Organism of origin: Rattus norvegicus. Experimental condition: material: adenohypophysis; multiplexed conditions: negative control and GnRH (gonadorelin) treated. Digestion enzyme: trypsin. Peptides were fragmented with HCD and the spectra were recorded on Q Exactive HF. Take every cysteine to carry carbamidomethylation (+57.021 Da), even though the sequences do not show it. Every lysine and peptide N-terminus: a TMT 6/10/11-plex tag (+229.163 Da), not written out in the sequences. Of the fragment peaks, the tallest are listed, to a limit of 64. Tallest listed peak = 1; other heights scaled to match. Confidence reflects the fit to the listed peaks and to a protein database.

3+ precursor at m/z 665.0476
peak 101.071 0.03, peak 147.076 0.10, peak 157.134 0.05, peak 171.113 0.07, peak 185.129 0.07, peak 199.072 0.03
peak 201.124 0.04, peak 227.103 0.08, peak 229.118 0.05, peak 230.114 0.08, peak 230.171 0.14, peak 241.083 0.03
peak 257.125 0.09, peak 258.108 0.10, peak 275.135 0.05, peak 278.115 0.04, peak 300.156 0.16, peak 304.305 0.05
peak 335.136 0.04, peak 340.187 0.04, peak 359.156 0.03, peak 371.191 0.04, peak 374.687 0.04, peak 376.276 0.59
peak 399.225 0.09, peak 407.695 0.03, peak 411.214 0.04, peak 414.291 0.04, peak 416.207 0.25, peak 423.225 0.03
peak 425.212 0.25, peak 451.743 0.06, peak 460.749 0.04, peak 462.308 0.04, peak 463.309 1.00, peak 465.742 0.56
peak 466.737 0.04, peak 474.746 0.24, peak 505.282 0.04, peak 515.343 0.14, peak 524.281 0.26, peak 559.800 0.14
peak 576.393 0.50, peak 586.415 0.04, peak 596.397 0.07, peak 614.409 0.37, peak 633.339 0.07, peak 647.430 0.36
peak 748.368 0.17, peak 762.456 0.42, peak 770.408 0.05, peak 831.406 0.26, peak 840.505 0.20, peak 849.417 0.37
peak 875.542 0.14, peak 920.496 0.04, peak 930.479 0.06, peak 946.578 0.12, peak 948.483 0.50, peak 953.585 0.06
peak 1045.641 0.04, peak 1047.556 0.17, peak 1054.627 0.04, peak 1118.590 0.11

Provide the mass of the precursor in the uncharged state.
1992.121 Da, i.e. (m/z − 1.00728) × 3.

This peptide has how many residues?
Peptide length = 15 residues.

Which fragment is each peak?
376.276 [y1+ +K] | 463.309 [y2+ +S] | 576.393 [y3+ +L] | 647.430 [y4+ +A] | 762.456 [y5+ +D] | 875.542 [y6+ +L] | 946.578 [y7+ +A] | 1045.641 [y8+ +V] | 505.282 [b3+ +SST] | 633.339 [b4+ +Q] | 748.368 [b5+ +D] | 849.417 [b6+ +T] | 948.483 [b7+ +V] | 1047.556 [b8+ +V] | 1118.590 [b9+ +A] | 831.406 [b6-H2O+] | 930.479 [b7-H2O+] | 920.496 [a7+] | 157.134 [internal-AL-CO] | 171.113 [internal-VA] | 185.129 [internal-AL] | 201.124 [internal-TV] | 229.118 [internal-LD] | 230.114 [internal-TQ] | 300.156 [internal-ALD] | 371.191 [internal-ALDA] | 399.225 [internal-VALD] | 101.071 [immonium Q] | 230.171 [whole tag]

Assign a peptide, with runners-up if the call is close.
SSTQDTVVALDALSK
Probability correct: 99%
Next best: nothing close